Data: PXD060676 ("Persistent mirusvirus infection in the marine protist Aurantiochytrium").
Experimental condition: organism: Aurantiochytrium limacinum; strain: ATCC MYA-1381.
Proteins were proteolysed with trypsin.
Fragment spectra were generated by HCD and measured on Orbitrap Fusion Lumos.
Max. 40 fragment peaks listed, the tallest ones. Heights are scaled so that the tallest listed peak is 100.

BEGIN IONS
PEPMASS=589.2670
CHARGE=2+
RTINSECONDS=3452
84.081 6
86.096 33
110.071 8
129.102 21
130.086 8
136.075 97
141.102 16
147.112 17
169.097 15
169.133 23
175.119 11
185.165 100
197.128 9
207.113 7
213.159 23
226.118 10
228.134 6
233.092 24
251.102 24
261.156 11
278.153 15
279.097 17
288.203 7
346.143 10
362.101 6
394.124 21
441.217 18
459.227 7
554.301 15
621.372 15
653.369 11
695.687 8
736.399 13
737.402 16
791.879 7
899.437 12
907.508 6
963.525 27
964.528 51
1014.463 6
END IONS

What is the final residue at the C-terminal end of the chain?
Lysine, K.

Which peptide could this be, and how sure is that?
YDDMVLYMK
Conf.: 99%

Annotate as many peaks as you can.
immonium K-NH3 at 84.081; immonium L/I at 86.096; y(1)-H2O at 129.102; y(1)-NH3 at 130.086; immonium Y at 136.075; y(1) at 147.112; a(2) at 251.102; y(2) at 278.153; b(2) at 279.097; int DMV at 346.143; int DDM at 362.101; b(3) at 394.124; y(3) at 441.217; int DMVL at 459.227; y(4) at 554.301; y(5) at 653.369; y(7) at 899.437; y(8) at 1014.463

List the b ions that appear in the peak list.
b2 and b3.

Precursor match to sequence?
The calculated m/z comes out at 589.2670, for an error of -0.1 ppm.